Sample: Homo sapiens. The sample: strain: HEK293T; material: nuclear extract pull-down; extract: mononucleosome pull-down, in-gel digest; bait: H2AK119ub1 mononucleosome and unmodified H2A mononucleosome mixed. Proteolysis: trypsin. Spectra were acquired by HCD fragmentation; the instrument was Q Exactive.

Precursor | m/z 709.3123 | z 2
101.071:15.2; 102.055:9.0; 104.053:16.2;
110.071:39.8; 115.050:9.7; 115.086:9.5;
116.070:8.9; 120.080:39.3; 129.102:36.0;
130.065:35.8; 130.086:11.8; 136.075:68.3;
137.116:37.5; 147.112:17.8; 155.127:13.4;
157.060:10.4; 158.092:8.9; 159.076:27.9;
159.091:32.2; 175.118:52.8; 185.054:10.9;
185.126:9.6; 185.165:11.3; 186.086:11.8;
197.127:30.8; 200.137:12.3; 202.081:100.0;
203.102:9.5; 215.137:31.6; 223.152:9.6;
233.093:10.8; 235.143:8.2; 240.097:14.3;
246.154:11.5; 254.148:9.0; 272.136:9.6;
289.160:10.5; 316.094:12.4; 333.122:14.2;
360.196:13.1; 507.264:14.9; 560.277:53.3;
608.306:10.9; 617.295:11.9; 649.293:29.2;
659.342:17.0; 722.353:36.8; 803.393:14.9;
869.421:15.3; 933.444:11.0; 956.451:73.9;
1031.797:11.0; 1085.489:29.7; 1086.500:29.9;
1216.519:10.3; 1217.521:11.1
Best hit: SNMESFNTFANR, near certain, 99%
Molecular formula: C59H88N18O21S
Theoretical neutral mass: 1416.6092 Da
Backbone bonds with an ion: 10 of 11
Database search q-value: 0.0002
Precursor neutral mass: 1416.610 Da
Assigned peaks: b2 (202.081); y8 (956.451); y1 (175.118); imm(F) (120.080); y6 (722.353); y9 13C (1086.500); y9 (1085.489); imm(M) (104.053); y7 (869.421); y4 (507.264); b3 (333.122); y3 (360.196); b3-NH3 (316.094); y10 13C (1217.521); y5 (608.306); b2-NH3 (185.054); y2 (289.160); y10 (1216.519); y2-NH3 (272.136); imm(E) (102.055); y1-NH3 (158.092)